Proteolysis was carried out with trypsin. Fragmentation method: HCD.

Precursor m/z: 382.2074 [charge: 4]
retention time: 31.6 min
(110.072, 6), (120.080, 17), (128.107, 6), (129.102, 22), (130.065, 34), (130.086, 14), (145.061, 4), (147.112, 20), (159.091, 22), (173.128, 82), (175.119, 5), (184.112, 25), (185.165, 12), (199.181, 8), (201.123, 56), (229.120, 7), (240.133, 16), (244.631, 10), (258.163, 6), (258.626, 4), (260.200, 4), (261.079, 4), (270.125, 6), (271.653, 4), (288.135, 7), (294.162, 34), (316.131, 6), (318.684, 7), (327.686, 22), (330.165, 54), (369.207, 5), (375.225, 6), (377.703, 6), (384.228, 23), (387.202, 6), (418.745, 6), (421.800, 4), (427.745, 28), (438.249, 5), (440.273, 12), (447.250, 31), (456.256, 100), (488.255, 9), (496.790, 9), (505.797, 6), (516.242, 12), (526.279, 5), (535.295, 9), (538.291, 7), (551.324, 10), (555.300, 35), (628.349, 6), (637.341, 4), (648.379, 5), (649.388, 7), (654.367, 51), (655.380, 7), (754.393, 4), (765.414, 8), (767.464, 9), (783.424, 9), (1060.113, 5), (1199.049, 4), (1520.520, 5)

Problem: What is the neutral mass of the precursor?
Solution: By the relation M = (m/z − 1.00728) × 4, M is 1524.800 Da.

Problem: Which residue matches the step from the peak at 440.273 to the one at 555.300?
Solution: A difference of 115.027 is observed; it matches aspartate (D), residue mass 115.027.

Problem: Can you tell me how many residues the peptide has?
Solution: Its length is 13 residues.

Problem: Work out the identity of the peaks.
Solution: immonium H (110.072) | y1-H2O (129.102) | y1-NH3 (130.086) | int GS (145.061) | y1 (147.112) | immonium W (159.091) | a2 (173.128) | b2 (201.123) | int VE (229.120) | int EW-CO (288.135) | int EW (316.131) | y5-H2O++ (318.684) | y5++ (327.686) | b3 (330.165) | y6-H2O++ (375.225) | parent-H2O++++ (377.703) | y6++ (384.228) | y7-H2O++ (418.745) | y7++ (427.745) | y3 (440.273) | y8-H2O++ (447.250) | y8++ (456.256) | y9-H2O++ (496.790) | y9++ (505.797) | b4 (516.242) | y4 (555.300) | y5-NH3 (637.341) | y5 (654.367)

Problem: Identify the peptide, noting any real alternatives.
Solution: TVEWVGSLVDRHK [99%]

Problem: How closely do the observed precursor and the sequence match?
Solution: Theory gives m/z 382.2085; the error is then -2.9 ppm.